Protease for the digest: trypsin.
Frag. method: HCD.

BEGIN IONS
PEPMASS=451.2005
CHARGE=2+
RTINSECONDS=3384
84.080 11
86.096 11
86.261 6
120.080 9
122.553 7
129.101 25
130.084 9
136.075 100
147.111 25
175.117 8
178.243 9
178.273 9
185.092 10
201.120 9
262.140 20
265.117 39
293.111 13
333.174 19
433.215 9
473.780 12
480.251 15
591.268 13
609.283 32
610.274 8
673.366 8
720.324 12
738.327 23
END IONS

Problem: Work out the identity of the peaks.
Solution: 147.111 = y1, 262.140 = y2, 333.174 = y3, 609.283 = y5, 738.327 = y6, 293.111 = b2, 129.101 = y1-H2O, 130.084 = y1-NH3, 591.268 = y5-H2O, 265.117 = a2, 84.080 = imm K-NH3, 120.080 = imm F, 136.075 = imm Y

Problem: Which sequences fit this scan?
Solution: YEEFADK
How sure: 0.99